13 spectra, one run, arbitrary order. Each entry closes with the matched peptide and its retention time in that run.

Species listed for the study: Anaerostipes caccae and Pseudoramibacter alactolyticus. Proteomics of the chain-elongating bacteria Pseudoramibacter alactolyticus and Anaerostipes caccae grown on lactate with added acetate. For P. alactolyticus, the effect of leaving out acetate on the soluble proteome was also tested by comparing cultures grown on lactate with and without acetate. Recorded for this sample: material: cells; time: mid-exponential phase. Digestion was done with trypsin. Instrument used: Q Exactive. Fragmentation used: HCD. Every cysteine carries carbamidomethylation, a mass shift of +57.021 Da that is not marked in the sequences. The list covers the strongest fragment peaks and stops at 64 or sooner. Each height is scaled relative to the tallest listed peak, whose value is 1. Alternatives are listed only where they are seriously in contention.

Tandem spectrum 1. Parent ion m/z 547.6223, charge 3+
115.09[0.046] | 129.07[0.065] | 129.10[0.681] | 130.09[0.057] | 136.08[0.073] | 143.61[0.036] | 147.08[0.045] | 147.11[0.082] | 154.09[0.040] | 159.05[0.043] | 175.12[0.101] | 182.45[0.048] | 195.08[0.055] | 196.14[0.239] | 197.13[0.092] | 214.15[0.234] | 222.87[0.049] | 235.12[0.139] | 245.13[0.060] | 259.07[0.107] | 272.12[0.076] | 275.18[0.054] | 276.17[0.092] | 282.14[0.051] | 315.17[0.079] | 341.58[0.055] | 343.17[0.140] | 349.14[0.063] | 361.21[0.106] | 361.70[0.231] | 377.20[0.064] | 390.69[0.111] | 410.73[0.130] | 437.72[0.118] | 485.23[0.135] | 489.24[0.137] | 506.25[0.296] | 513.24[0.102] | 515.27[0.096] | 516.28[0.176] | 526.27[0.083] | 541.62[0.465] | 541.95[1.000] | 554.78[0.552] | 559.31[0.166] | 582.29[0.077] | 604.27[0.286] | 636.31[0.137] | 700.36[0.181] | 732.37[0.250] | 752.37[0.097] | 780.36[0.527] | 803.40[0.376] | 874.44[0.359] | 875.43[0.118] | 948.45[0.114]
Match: QIKYPHAAKDEQGR
Match confidence: firm
Fragment annotation: 175.12 = y1 +R, 489.24 = y4 +EQG, 245.13 = y4^2, 604.27 = y5 +D, 732.37 = y6 +K, 803.40 = y7 +A, 874.44 = y8 +A, 437.72 = y8^2, 506.25 = y9^2 +H, 554.78 = y10^2 +P, 636.31 = y11^2 +Y, 700.36 = y12^2 +K, 343.17 = y3-NH3, 516.28 = b4-NH3, 410.73 = b7-H2O^2, 214.15 = a2, 541.62 = p-H2O^3, 541.95 = p-NH3^3, 235.12 = internal PH, 377.20 = internal PHAA, 136.08 = imm Y
tR = 15.2 min

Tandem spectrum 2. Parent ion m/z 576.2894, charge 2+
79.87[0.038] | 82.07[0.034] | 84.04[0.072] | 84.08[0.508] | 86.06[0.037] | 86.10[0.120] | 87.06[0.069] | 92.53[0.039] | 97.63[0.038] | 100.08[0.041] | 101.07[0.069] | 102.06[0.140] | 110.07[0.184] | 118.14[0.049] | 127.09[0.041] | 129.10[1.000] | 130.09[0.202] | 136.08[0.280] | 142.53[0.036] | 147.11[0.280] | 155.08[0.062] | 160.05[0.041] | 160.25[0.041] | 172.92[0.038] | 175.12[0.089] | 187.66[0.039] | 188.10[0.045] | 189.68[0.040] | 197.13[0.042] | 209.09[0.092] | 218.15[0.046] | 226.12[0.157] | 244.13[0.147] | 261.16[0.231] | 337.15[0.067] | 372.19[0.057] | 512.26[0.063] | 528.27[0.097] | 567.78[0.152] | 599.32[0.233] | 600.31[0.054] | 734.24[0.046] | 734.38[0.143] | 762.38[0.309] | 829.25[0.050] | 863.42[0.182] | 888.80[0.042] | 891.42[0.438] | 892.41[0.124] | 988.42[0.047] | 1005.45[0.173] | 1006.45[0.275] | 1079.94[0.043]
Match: RLEEAYENK
Match confidence: firm
Fragment annotation: 147.11 = y1 +K, 261.16 = y2 +N, 528.27 = b4, 599.32 = b5 +A, 762.38 = b6 +Y, 891.42 = b7 +E, 129.10 = y1-H2O, 130.09 = y1-NH3, 244.13 = y2-NH3, 372.19 = y3-H2O, 567.78 = p-NH3^2, 84.04 = imm E-H2O, 84.08 = imm K-NH3, 86.10 = imm L/I, 87.06 = imm N, 102.06 = imm E, 136.08 = imm Y
tR = 15.5 min

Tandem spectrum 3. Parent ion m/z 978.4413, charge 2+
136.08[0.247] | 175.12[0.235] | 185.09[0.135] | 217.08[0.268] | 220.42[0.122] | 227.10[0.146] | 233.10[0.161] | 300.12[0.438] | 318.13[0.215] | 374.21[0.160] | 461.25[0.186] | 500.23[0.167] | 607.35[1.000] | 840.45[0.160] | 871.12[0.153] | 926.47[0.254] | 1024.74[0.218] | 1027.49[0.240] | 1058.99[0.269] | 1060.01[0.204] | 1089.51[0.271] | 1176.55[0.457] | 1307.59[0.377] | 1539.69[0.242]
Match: TDTVTMMSYGFDPYLSK
Match confidence: firm
Fragment annotation: 607.35 = y5, 926.47 = y8 +GFD, 1089.51 = y9 +Y, 1176.55 = y10 +S, 1307.59 = y11 +M, 1539.69 = y13 +TM, 217.08 = b2 +TD, 318.13 = b3 +T, 300.12 = b3-H2O, 500.23 = b5-H2O, 233.10 = internal TM, 374.21 = internal PYL, 136.08 = imm Y
tR = 50.2 min

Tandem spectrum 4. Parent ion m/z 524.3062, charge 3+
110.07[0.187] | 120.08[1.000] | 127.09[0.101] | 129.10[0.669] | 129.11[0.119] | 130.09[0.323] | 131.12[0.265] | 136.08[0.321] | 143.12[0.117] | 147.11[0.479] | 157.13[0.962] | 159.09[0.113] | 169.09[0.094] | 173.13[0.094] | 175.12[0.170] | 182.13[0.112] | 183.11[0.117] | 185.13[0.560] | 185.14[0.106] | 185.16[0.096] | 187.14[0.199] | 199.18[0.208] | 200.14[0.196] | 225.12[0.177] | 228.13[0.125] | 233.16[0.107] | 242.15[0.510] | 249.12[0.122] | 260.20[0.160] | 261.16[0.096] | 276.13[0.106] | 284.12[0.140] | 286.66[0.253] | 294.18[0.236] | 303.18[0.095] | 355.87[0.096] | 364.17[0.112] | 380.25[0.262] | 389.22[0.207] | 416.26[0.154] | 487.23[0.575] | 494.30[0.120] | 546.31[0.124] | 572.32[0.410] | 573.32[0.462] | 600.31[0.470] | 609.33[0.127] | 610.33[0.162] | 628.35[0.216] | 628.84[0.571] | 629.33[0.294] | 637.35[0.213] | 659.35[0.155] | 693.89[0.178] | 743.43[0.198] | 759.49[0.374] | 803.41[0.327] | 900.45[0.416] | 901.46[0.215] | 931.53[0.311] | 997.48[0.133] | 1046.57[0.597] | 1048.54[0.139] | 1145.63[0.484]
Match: ALLQVDGDFRPVLK
Match confidence: firm
Fragment annotation: 147.11 = y1 +K, 260.20 = y2 +L, 759.49 = y6, 380.25 = y6^2, 931.53 = y8 +GD, 1046.57 = y9 +D, 1145.63 = y10 +V, 573.32 = y10^2, 637.35 = y11^2 +Q, 693.89 = y12^2 +L, 185.13 = b2 +AL, 129.10 = y1-H2O, 130.09 = y1-NH3, 628.35 = y11-H2O^2, 628.84 = y11-NH3^2, 157.13 = a2, 200.14 = internal QV-CO, 228.13 = internal QV, 242.15 = internal LQ, 120.08 = imm F
tR = 42.1 min

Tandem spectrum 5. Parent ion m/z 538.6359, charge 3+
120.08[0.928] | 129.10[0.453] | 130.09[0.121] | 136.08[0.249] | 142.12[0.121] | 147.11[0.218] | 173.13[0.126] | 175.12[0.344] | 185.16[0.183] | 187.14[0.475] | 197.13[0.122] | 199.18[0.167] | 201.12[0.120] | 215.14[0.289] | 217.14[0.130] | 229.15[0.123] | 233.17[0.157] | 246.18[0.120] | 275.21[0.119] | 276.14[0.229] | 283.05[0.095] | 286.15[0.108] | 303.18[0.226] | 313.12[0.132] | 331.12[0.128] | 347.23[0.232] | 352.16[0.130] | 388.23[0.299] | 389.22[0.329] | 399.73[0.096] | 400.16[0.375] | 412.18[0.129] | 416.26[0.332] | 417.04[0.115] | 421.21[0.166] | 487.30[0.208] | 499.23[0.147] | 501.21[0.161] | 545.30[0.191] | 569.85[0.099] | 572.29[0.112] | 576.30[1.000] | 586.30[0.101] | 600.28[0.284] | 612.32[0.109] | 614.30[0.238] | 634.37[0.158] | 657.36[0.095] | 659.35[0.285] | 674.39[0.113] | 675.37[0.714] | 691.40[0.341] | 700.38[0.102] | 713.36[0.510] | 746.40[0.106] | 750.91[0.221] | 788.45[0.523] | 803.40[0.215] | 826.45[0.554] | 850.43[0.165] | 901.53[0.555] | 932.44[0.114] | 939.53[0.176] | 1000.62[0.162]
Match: ITFDHVLLVGGDTVK
Match confidence: firm
Fragment annotation: 147.11 = y1 +K, 246.18 = y2 +V, 347.23 = y3 +T, 576.30 = y6 +GGD, 675.37 = y7 +V, 788.45 = y8 +L, 901.53 = y9 +L, 1000.62 = y10 +V, 700.38 = y13^2 +FDH, 750.91 = y14^2 +T, 215.14 = b2 +IT, 614.30 = b5 +FDH, 713.36 = b6 +V, 826.45 = b7 +L, 939.53 = b8 +L, 129.10 = y1-H2O, 130.09 = y1-NH3, 229.15 = y2-NH3, 657.36 = y7-H2O, 197.13 = b2-H2O, 187.14 = a2, 586.30 = a5, 173.13 = internal TV-CO, 201.12 = internal TV, 331.12 = internal GGDT, 352.16 = internal DHV, 400.16 = internal FDH, 499.23 = internal FDHV, 501.21 = internal TFDH, 120.08 = imm F
tR = 42.6 min

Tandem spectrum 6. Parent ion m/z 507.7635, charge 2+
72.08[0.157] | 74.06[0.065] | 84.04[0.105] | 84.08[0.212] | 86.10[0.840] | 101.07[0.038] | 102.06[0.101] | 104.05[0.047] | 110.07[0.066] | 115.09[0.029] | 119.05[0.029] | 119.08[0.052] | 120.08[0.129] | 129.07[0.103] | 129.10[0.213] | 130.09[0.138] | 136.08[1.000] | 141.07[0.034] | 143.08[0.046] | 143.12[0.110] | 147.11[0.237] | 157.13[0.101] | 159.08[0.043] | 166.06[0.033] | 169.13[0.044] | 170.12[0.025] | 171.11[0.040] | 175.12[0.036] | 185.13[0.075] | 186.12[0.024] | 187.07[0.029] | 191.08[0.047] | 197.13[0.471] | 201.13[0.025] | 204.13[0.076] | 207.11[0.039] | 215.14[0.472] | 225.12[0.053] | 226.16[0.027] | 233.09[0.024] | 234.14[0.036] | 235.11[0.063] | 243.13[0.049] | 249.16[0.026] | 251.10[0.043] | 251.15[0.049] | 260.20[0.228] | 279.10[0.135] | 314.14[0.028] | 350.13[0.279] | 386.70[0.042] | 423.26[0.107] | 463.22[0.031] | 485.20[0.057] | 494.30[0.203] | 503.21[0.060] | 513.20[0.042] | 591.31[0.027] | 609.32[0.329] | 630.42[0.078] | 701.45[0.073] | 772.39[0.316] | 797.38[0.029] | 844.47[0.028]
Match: EIYDAYLK
Match confidence: firm
Fragment annotation: 147.11 = y1 +K, 260.20 = y2 +L, 423.26 = y3 +Y, 494.30 = y4 +A, 609.32 = y5 +D, 772.39 = y6 +Y, 386.70 = y6^2, 243.13 = b2 +EI, 129.10 = y1-H2O, 130.09 = y1-NH3, 225.12 = b2-H2O, 503.21 = b4-H2O, 102.06 = a1, 215.14 = a2, 159.08 = internal DA-CO, 187.07 = internal DA, 207.11 = internal AY-CO, 235.11 = internal AY, 251.10 = internal YD-CO, 279.10 = internal YD, 350.13 = internal YDA, 463.22 = internal IYDA, 513.20 = internal YDAY, 84.04 = imm E-H2O, 84.08 = imm K-NH3, 86.10 = imm L/I, 136.08 = imm Y
tR = 28.5 min

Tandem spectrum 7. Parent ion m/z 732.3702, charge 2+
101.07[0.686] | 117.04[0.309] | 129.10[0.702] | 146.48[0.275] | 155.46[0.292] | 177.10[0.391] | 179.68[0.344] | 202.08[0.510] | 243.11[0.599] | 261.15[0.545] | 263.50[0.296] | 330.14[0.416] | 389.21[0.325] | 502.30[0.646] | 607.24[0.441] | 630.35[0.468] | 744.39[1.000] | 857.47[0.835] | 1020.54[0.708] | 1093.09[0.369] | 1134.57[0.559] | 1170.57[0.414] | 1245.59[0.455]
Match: NSQNYLNQLQNK
Match confidence: firm
Fragment annotation: 261.15 = y2 +NK, 389.21 = y3 +Q, 502.30 = y4 +L, 630.35 = y5 +Q, 744.39 = y6 +N, 857.47 = y7 +L, 1020.54 = y8 +Y, 1134.57 = y9 +N, 202.08 = b2 +NS, 330.14 = b3 +Q, 607.24 = b5 +NY, 129.10 = y1-H2O, 243.11 = internal QN, 101.07 = imm Q
tR = 23.8 min

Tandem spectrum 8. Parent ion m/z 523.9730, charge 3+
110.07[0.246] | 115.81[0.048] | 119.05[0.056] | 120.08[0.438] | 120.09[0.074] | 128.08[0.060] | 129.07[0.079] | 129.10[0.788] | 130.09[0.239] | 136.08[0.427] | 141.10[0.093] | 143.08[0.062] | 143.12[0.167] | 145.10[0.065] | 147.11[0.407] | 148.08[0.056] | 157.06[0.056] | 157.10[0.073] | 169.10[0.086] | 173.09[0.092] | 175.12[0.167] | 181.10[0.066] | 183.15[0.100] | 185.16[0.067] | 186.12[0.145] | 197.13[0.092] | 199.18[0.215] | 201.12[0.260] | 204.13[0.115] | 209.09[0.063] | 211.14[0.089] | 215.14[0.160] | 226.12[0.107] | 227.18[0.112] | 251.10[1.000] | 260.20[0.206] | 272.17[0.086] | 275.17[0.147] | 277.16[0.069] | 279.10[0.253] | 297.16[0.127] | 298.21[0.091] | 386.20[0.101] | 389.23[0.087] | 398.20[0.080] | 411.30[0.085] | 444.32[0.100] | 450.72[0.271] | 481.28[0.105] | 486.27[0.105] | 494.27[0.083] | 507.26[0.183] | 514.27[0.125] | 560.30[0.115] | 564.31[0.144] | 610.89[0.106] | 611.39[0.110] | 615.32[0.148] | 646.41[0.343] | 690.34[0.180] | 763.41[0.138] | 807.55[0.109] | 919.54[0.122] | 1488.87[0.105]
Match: DYAGKEVHLIAILK
Match confidence: firm
Fragment annotation: 147.11 = y1 +K, 260.20 = y2 +L, 444.32 = y4 +AI, 807.55 = y7 +HLI, 610.89 = y11^2, 646.41 = y12^2 +A, 279.10 = b2 +DY, 450.72 = b8^2, 507.26 = b9^2 +L, 129.10 = y1-H2O, 130.09 = y1-NH3, 251.10 = a2, 298.21 = internal LIA, 386.20 = internal AGKE, 411.30 = internal LIAI, 110.07 = imm H, 136.08 = imm Y, 611.39 = y11^2 M+1
tR = 39.1 min

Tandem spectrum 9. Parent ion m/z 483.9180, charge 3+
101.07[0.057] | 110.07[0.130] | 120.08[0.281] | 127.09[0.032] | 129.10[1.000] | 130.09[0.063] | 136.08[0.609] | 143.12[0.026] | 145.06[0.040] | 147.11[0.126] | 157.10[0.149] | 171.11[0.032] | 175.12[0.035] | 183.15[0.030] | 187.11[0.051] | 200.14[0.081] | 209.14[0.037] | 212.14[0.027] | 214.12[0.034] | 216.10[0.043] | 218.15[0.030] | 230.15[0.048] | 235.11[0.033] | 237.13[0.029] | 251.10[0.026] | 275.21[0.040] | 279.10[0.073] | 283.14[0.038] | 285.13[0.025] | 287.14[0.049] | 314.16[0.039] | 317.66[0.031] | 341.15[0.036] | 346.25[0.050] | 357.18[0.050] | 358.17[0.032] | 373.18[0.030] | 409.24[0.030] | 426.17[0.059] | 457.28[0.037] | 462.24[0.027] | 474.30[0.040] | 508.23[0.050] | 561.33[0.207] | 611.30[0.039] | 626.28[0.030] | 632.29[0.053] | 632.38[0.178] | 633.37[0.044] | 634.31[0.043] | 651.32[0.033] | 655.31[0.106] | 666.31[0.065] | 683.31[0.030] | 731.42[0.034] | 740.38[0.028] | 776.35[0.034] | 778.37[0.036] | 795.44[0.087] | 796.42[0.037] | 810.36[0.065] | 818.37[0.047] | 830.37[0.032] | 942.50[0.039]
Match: TKYDFYASQAKK
Match confidence: firm
Fragment annotation: 147.11 = y1 +K, 275.21 = y2 +K, 346.25 = y3 +A, 474.30 = y4 +Q, 561.33 = y5 +S, 632.38 = y6 +A, 795.44 = y7 +Y, 942.50 = y8 +F, 230.15 = b2 +TK, 508.23 = b4 +YD, 655.31 = b5 +F, 818.37 = b6 +Y, 129.10 = y1-H2O, 130.09 = y1-NH3, 457.28 = y4-NH3, 212.14 = b2-H2O, 200.14 = internal AK, 216.10 = internal SQ, 235.11 = internal YA, 251.10 = internal YD-CO, 279.10 = internal YD, 287.14 = internal ASQ, 358.17 = internal ASQA, 426.17 = internal YDF, 101.07 = imm Q, 120.08 = imm F, 136.08 = imm Y
tR = 17.5 min

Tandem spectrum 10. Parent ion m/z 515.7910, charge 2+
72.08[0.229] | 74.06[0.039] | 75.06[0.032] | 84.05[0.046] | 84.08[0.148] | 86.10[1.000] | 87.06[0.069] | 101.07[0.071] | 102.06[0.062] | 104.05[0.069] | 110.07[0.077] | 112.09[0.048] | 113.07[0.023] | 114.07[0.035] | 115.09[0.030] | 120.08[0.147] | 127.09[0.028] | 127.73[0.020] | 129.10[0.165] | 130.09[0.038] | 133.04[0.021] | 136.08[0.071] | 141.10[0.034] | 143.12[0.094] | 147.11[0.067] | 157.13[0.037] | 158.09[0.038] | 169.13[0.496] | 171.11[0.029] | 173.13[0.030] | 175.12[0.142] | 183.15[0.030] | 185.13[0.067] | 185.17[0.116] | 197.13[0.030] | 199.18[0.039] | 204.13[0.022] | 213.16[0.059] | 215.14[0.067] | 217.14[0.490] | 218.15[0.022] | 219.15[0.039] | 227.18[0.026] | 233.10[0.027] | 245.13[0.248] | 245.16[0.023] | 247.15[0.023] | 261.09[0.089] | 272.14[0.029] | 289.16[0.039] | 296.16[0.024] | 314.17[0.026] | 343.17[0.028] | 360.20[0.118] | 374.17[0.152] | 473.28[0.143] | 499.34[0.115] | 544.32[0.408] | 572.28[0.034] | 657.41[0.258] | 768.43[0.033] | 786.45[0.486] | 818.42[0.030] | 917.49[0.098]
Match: LMEIALANR
Match confidence: firm
Fragment annotation: 175.12 = y1 +R, 289.16 = y2 +N, 360.20 = y3 +A, 473.28 = y4 +L, 544.32 = y5 +A, 657.41 = y6 +I, 786.45 = y7 +E, 917.49 = y8 +M, 245.13 = b2 +LM, 374.17 = b3 +E, 158.09 = y1-NH3, 272.14 = y2-NH3, 343.17 = y3-NH3, 768.43 = y7-H2O, 217.14 = a2, 157.13 = internal IA-CO, 185.13 = internal IA, 233.10 = internal ME-CO, 261.09 = internal ME, 296.16 = internal EIA-H2O, 314.17 = internal EIA, 84.05 = imm E-H2O, 86.10 = imm L/I, 87.06 = imm N, 102.06 = imm E, 104.05 = imm M, 112.09 = imm R-NH3
tR = 30.7 min

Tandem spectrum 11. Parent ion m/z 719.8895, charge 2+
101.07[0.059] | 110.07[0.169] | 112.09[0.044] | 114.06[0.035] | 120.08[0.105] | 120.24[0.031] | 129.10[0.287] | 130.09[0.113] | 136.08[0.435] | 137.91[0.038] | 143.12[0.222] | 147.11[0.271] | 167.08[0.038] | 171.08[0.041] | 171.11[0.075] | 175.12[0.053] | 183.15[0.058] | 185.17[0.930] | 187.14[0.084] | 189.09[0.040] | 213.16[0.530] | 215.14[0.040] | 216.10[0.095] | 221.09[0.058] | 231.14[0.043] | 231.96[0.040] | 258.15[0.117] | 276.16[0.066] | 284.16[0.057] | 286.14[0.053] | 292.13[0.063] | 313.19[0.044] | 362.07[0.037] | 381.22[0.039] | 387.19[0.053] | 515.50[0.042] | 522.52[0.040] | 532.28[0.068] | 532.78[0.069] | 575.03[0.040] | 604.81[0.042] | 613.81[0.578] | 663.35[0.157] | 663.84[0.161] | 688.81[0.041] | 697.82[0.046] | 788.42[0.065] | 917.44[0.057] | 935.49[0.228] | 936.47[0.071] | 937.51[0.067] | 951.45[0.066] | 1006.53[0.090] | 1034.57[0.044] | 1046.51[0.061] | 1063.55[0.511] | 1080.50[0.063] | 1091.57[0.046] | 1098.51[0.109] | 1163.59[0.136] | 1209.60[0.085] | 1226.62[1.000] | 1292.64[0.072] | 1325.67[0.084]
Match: IVYGAFNRIEEK
Match confidence: firm
Fragment annotation: 147.11 = y1 +K, 276.16 = y2 +E, 788.42 = y6, 935.49 = y7 +F, 1006.53 = y8 +A, 1063.55 = y9 +G, 532.28 = y9^2, 1226.62 = y10 +Y, 613.81 = y10^2, 663.35 = y11^2 +V, 213.16 = b2 +IV, 1034.57 = b9, 129.10 = y1-H2O, 130.09 = y1-NH3, 258.15 = y2-H2O, 387.19 = y3-H2O, 1209.60 = y10-NH3, 604.81 = y10-H2O^2, 185.17 = a2, 221.09 = internal YG, 292.13 = internal YGA, 112.09 = imm R-NH3, 120.08 = imm F, 136.08 = imm Y, 532.78 = y9^2 M+1, 663.84 = y11^2 M+1
tR = 26.1 min

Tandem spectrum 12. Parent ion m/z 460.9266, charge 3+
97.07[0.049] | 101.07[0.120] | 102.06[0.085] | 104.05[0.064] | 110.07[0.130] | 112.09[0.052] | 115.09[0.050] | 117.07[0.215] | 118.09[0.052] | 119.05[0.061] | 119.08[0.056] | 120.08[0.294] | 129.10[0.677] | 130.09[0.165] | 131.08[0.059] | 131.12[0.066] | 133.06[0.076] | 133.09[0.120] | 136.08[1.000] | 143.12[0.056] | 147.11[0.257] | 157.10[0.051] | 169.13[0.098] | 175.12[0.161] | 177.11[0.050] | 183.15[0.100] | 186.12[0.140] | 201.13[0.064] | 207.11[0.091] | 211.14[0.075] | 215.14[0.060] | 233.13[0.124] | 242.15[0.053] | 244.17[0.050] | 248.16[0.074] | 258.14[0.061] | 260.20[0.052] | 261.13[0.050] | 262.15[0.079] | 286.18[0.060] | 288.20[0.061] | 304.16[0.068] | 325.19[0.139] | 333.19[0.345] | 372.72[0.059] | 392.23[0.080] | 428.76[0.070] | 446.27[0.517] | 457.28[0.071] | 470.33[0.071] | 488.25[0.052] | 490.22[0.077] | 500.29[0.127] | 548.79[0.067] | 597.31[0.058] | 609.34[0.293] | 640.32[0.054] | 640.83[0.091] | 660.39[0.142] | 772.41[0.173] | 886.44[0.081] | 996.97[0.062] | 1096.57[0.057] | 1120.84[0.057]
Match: VGKPLNYYIASR
Match confidence: firm
Fragment annotation: 175.12 = y1 +R, 262.15 = y2 +S, 333.19 = y3 +A, 446.27 = y4 +I, 609.34 = y5 +Y, 772.41 = y6 +Y, 886.44 = y7 +N, 1096.57 = y9 +PL, 548.79 = y9^2, 157.10 = b2 +VG, 129.10 = a2, 183.15 = internal PL-CO, 186.12 = internal GK, 211.14 = internal PL, 325.19 = internal PLN, 488.25 = internal PLNY, 112.09 = imm R-NH3, 136.08 = imm Y
tR = 24.9 min

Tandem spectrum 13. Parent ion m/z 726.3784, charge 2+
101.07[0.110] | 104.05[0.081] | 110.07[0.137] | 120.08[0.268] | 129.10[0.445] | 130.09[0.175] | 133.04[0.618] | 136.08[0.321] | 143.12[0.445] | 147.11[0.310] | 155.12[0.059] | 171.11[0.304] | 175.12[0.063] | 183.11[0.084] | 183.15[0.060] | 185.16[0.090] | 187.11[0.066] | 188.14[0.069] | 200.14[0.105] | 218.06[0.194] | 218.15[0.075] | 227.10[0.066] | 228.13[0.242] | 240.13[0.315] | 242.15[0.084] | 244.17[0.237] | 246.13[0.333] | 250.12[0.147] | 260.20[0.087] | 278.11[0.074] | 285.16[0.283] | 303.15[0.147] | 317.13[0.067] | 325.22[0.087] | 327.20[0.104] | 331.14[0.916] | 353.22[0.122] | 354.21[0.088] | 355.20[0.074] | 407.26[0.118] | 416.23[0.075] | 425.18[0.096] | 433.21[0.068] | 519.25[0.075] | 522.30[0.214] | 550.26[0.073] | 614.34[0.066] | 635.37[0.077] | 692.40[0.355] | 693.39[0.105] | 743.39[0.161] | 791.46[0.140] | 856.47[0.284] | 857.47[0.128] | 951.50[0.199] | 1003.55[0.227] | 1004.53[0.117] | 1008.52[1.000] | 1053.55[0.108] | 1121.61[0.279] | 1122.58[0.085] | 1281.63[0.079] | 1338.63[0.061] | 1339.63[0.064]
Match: LGCIGCVGIDFIK
Match confidence: firm
Fragment annotation: 147.11 = y1 +K, 260.20 = y2 +I, 407.26 = y3 +F, 522.30 = y4 +D, 635.37 = y5 +I, 692.40 = y6 +G, 791.46 = y7 +V, 951.50 = y8 +C, 1008.52 = y9 +G, 1121.61 = y10 +I, 1281.63 = y11 +C, 1338.63 = y12 +G, 171.11 = b2 +LG, 331.14 = b3 +C, 129.10 = y1-H2O, 130.09 = y1-NH3, 143.12 = a2, 303.15 = a3, 218.06 = internal GC, 317.13 = internal GCV, 433.21 = internal GIDF, 120.08 = imm F, 133.04 = imm C(cam), 1339.63 = y12 M+1
tR = 49.0 min